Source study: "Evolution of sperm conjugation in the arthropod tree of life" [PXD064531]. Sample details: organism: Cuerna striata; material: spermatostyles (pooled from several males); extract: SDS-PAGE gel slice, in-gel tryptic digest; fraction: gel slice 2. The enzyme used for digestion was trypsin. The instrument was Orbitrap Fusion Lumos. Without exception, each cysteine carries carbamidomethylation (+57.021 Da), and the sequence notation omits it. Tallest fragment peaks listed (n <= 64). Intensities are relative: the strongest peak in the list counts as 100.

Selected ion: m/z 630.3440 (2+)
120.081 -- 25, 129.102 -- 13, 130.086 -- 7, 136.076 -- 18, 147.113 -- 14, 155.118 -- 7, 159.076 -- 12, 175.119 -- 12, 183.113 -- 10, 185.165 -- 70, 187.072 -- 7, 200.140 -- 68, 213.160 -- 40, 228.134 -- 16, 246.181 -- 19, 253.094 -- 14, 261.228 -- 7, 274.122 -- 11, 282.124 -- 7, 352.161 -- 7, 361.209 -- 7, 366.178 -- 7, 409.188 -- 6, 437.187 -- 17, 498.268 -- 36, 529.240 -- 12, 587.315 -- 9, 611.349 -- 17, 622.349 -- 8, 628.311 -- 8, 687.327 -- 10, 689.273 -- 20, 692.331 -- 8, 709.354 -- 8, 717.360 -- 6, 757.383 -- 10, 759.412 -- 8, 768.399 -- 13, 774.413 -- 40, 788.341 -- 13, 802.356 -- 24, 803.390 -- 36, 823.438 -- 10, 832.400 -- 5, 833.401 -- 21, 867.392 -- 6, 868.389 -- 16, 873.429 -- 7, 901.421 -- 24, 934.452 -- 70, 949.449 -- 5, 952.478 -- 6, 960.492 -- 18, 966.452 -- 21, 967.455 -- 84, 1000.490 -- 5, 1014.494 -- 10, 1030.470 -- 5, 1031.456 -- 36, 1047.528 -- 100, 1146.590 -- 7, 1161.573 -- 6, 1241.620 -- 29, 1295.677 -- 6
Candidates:
1) LVLCYIHDVK	99%
Modifications: only the fixed ones; Elemental formula: C58H94N14O15S; Theoretical neutral mass: 1258.6744 Da; Bond coverage: 9 of 9; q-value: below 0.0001; Neutral mass: 1258.673 Da; Stretches of unproven order: none
Peak identities:
120.081 -- 25 (none), 129.102 -- 13 (y(1)-H2O), 130.086 -- 7 (y(1)-NH3), 136.076 -- 18 (imm. Y), 147.113 -- 14 (y(1)), 155.118 -- 7 (none), 159.076 -- 12 (none), 175.119 -- 12 (none), 183.113 -- 10 (none), 185.165 -- 70 (a(2)), 187.072 -- 7 (none), 200.140 -- 68 (none), 213.160 -- 40 (b(2)), 228.134 -- 16 (none), 246.181 -- 19 (y(2)), 253.094 -- 14 (none), 261.228 -- 7 (none), 274.122 -- 11 (none), 282.124 -- 7 (none), 352.161 -- 7 (int. HDV), 361.209 -- 7 (y(3)), 366.178 -- 7 (int. IHD), 409.188 -- 6 (none), 437.187 -- 17 (int. LCY), 498.268 -- 36 (y(4)), 529.240 -- 12 (int. YIHD), 587.315 -- 9 (none), 611.349 -- 17 (y(5)), 622.349 -- 8 (none), 628.311 -- 8 (none), 687.327 -- 10 (none), 689.273 -- 20 (none), 692.331 -- 8 (none), 709.354 -- 8 (none), 717.360 -- 6 (none), 757.383 -- 10 (y(6)-NH3), 759.412 -- 8 (none), 768.399 -- 13 (none), 774.413 -- 40 (y(6)), 788.341 -- 13 (none), 802.356 -- 24 (none), 803.390 -- 36 (none), 823.438 -- 10 (none), 832.400 -- 5 (none), 833.401 -- 21 (none), 867.392 -- 6 (none), 868.389 -- 16 (none), 873.429 -- 7 (none), 901.421 -- 24 (none), 934.452 -- 70 (y(7)), 949.449 -- 5 (none), 952.478 -- 6 (none), 960.492 -- 18 (none), 966.452 -- 21 (none), 967.455 -- 84 (none), 1000.490 -- 5 (none), 1014.494 -- 10 (none), 1030.470 -- 5 (none), 1031.456 -- 36 (none), 1047.528 -- 100 (y(8)), 1146.590 -- 7 (y(9)), 1161.573 -- 6 (none), 1241.620 -- 29 (none), 1295.677 -- 6 (none)